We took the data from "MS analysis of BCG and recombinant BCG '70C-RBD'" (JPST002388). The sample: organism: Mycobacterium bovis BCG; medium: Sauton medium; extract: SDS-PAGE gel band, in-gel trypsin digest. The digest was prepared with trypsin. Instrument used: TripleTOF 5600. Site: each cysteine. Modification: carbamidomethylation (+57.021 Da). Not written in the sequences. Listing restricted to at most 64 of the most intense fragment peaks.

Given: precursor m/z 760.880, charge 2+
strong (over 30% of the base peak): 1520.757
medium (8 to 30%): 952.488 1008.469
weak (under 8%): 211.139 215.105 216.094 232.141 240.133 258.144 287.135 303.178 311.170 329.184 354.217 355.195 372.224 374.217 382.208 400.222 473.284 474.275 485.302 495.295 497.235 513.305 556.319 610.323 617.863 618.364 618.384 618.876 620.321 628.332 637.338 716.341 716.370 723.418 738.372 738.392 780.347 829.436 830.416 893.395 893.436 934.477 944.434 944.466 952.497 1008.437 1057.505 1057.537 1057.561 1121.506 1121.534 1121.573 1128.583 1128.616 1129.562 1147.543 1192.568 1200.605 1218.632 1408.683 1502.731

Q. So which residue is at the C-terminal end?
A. Arginine (R)

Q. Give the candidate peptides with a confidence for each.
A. IGSAALDLCM[+15.9949]VAAGR - 99%

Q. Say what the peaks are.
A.
ion	m/z
int. GSA	216.094
y2	232.141
b3-H2O	240.133
b3	258.144
int. GSAA	287.135
y3	303.178
b4-H2O	311.170
b4	329.184
a5	372.224
y4	374.217
b5-H2O	382.208
b5	400.222
y5	473.284
b6-H2O	495.295
b6	513.305
y6-CH4SO	556.319
b7-H2O	610.323
y6	620.321
b7	628.332
b8-H2O	723.418
y7	780.347
y8-CH4SO	829.436
y8	893.436
y9-CH4SO	944.466
y9	1008.469
y10-CH4SO	1057.561
y10	1121.534
y11-CH4SO	1128.583
b11-H2O	1129.562
b11	1147.543
y11	1192.568
b12-H2O	1200.605
precursor	1520.757

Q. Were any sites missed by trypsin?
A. No.

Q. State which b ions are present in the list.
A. b3, b4, b5, b6, b7 and b11.